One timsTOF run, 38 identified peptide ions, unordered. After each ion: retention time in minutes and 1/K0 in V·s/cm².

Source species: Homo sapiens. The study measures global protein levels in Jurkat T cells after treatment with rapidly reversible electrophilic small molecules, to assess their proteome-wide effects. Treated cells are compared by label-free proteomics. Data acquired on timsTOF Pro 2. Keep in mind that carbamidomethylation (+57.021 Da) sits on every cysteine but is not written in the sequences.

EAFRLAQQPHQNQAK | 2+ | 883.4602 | 19.1 min | 1.065
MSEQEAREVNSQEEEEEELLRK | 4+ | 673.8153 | 27.5 min | 0.894
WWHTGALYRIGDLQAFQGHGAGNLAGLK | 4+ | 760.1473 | 38.8 min | 0.978
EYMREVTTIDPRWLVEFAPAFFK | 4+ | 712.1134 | 52.7 min | 0.908
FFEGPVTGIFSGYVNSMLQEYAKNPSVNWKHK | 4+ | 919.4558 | 49.4 min | 1.076
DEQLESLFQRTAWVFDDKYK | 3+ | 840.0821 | 45.6 min | 1.037
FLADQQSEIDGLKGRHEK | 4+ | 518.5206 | 23.4 min | 0.791
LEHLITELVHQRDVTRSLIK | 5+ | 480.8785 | 32.7 min | 0.770
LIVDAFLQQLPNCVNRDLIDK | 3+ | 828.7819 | 46.8 min | 0.941
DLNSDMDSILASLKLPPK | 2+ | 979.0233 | 49.5 min | 1.158
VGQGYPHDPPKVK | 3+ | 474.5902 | 18.0 min | 0.747
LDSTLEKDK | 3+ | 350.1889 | 16.2 min | 0.709
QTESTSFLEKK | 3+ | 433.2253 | 21.0 min | 0.729
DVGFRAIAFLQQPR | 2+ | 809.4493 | 39.9 min | 1.061
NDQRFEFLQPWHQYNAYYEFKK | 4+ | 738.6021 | 37.2 min | 0.927
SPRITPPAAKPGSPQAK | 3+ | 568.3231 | 18.3 min | 0.875
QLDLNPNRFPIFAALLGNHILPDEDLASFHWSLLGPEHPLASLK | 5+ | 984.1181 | 54.8 min | 1.141
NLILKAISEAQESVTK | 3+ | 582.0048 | 18.4 min | 0.848
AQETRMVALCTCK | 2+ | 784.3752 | 22.6 min | 1.014
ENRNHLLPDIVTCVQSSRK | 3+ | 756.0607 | 29.5 min | 0.969
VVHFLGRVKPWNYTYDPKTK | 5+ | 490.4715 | 28.6 min | 0.832
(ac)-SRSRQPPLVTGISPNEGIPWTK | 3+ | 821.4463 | 36.1 min | 0.950
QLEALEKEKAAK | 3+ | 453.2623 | 17.6 min | 0.749
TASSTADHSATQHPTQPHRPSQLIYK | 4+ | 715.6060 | 18.5 min | 0.948
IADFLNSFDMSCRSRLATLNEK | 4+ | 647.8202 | 38.1 min | 0.876
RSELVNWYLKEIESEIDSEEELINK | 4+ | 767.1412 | 50.3 min | 0.969
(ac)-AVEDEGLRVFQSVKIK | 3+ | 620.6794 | 39.6 min | 0.865
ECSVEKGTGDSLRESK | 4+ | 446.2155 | 15.8 min | 0.771
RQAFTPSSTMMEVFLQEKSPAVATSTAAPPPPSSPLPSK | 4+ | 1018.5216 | 40.0 min | 1.177
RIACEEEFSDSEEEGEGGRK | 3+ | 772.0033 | 20.3 min | 0.962
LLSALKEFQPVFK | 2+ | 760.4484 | 38.9 min | 1.065
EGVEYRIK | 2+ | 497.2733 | 20.3 min | 0.831
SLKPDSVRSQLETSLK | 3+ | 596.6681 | 27.3 min | 0.894
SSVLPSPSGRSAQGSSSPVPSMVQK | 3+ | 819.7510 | 28.1 min | 0.927
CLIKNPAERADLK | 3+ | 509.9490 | 22.1 min | 0.816
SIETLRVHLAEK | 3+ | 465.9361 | 25.4 min | 0.736
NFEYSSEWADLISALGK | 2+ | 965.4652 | 51.4 min | 1.174
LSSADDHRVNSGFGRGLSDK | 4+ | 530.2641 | 20.6 min | 0.831